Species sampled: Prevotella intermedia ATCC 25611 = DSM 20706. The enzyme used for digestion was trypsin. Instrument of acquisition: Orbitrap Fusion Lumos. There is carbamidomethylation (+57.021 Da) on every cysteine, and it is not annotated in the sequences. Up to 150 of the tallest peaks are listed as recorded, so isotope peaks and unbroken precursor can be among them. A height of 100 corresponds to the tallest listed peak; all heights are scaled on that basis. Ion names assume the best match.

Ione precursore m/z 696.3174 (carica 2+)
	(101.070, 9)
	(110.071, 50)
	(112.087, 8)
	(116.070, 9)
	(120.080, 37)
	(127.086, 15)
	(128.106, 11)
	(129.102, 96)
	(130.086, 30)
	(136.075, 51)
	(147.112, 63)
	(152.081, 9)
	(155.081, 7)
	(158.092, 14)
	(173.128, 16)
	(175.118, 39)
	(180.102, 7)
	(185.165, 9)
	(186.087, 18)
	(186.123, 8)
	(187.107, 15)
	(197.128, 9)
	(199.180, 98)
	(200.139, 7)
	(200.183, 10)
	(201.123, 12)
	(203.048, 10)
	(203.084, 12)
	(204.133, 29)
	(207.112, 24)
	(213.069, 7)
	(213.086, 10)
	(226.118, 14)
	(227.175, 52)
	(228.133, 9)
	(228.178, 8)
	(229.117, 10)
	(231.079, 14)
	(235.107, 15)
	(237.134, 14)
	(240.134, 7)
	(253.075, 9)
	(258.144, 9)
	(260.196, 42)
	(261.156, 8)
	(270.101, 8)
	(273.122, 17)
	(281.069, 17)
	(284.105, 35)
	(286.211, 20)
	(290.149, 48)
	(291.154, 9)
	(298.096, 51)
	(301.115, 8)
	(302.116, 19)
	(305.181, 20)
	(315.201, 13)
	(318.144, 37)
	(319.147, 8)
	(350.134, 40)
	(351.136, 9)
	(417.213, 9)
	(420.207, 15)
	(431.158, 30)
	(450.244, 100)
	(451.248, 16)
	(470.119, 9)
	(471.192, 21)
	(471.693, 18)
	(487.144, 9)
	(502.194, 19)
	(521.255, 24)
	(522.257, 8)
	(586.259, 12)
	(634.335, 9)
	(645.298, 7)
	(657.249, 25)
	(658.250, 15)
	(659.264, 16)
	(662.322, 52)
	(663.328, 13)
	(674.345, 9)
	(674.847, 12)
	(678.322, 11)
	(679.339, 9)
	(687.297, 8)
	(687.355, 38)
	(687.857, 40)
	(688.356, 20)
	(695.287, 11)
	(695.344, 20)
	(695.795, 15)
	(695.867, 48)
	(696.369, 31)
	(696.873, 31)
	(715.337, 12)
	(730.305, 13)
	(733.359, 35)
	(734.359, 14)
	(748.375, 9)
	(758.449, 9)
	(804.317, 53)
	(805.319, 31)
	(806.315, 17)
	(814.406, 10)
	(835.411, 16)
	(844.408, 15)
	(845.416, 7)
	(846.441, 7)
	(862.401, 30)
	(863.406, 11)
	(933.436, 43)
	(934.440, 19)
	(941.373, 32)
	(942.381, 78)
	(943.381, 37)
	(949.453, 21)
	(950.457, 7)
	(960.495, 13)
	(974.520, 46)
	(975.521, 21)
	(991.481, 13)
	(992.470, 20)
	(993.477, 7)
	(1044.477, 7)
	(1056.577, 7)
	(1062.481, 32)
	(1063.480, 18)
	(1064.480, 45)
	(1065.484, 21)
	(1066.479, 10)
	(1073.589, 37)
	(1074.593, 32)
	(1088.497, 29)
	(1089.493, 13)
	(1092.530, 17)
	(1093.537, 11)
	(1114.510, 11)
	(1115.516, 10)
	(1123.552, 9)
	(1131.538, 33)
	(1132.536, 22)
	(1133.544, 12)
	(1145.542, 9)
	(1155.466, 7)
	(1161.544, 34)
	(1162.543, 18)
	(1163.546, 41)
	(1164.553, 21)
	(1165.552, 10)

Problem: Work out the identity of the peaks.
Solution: 175.118 -> y1, 450.244 -> y4, 662.322 -> y6, 733.359 -> y7, 862.401 -> y8, 933.436 -> y9, 1062.481 -> y10, 1161.544 -> y11, 231.079 -> b2, 659.264 -> b6, 730.305 -> b7, 942.381 -> b9, 158.092 -> y1-NH3, 645.298 -> y6-NH3, 1044.477 -> y10-H2O, 213.069 -> b2-H2O, 203.084 -> a2, 112.087 -> immonium R-NH3, 120.080 -> immonium F, 451.248 -> y4 isotope, 663.328 -> y6 isotope, 734.359 -> y7 isotope, 863.406 -> y8 isotope, 934.440 -> y9 isotope, 943.381 -> b9 isotope, 1063.480 -> y10 isotope, 1162.543 -> y11 isotope

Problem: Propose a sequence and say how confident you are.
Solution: M(ox)T(-h2o)VEAEAPDFGAR - 0.90